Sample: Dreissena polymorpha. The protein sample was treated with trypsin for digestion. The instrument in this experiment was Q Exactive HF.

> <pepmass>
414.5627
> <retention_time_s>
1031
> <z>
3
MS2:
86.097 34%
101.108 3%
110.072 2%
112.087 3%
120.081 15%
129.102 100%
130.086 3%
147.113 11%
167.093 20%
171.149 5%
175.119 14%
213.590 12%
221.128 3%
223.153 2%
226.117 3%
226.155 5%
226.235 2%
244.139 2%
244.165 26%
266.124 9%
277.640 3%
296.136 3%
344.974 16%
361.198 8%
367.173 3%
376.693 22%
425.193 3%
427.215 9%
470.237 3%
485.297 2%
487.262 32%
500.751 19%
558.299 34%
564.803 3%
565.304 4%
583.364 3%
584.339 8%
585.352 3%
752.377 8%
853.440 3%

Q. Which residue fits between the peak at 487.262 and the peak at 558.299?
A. The residue matching the gap of 71.037 is alanine (A), residue mass 71.037.

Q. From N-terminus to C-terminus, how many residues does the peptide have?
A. Residues: 10.

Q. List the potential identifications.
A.
1) LKFTH[+57.0215]APQSR 90%

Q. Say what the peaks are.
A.
- 175.12: y1+ +R
- 487.26: y4+ +PQS
- 244.14: y4++
- 558.30: y5+ +A
- 752.38: y6+ +H[+57.0215]
- 376.69: y6++
- 853.44: y7+ +T
- 427.22: y7++
- 500.75: y8++ +F
- 564.80: y9++ +K
- 470.24: y4-NH3+
- 226.12: int. PQ
- 266.12: int. H[+57.0215]A
- 296.14: int. TH[+57.0215]
- 367.17: int. TH[+57.0215]A
- 86.10: imm. L/I
- 101.11: imm. K
- 110.07: imm. H
- 112.09: imm. R-NH3
- 120.08: imm. F
- 565.30: y9++ M+1

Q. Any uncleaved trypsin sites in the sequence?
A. Yes; the enzyme missed 1, after K2.

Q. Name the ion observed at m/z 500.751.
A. Assignment for m/z 500.751: y8++, i.e. the last 8 residues (FTHAPQSR), charge 2+.

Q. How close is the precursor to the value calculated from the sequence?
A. Using the theoretical m/z of 414.5632, one obtains an error of -1.1 ppm.

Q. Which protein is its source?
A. Uncharacterized protein (DPMN_121837, A0A9D4GQT9), residues 890 to 899.